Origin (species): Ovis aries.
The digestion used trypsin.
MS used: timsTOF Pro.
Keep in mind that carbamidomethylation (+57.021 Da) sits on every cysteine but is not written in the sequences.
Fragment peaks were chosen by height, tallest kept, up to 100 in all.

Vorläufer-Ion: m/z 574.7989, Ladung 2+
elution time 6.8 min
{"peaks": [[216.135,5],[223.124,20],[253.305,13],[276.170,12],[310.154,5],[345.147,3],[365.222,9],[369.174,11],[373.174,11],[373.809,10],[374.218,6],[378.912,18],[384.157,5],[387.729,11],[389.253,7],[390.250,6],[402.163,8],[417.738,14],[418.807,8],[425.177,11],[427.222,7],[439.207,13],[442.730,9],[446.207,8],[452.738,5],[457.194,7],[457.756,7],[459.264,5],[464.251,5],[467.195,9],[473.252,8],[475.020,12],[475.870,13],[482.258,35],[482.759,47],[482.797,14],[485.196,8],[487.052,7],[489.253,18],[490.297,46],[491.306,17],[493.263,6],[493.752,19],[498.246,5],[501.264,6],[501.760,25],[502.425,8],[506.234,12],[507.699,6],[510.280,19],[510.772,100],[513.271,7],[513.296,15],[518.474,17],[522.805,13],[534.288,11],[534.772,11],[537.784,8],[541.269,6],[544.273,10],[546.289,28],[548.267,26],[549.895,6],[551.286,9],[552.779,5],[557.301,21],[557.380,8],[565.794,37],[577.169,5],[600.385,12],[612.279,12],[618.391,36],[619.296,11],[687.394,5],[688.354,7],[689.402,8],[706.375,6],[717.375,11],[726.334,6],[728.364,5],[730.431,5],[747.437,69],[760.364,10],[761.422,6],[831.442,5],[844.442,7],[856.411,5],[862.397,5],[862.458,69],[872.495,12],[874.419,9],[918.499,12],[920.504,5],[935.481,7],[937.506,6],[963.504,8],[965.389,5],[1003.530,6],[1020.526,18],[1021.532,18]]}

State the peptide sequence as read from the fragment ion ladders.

The precursor, m/z 574.7989 with charge state 2+, has neutral mass 1147.583 Da.

y ladder, read from the C-terminal end, beginning with water plus a proton (19.018):
y2 276.170: +257.152 = a mass that would fit E + K, or R + T
y3 389.253: +113.083 = L/I
y4 490.297: +101.044 = T
y5 618.391: +128.094 = K
y6 747.437: +129.046 = E
y7 862.458: +115.021 = D
y8 963.504: +101.046 = T
y9 1020.526: +57.022 = G
End of the y ladder to MH+: 128.06 = a mass that would fit Q, or A + G

Together the steps give [128.06]GTDEKTL[257.152], with each open stretch written as its mass. L stands for leucine or isoleucine, which have the same mass.

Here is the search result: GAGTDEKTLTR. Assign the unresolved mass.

Gap 128.06 -> GA (128.059)
Gap 257.152 -> TR (257.149)
The whole peptide comes to 1147.583 Da, against 1147.583 measured.

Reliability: high, 99%
Ion assignments: 276.170 y_2 | 365.222 y_6-H2O^2 | 374.218 y_6^2 | 384.157 b_5-H2O | 389.253 y_3 | 402.163 b_5 | 473.252 y_8-H2O^2 | 482.258 y_8^2 | 490.297 y_4 | 501.760 y_9-H2O^2 | 510.772 y_9^2 | 537.784 y_10-NH3^2 | 546.289 y_10^2 | 565.794 precursor-H2O^2 | 600.385 y_5-H2O | 618.391 y_5 | 747.437 y_6 | 844.442 y_7-H2O | 856.411 b_9-NH3 | 862.458 y_7 | 963.504 y_8 | 1020.526 y_9 | 1021.532 y_9 M+1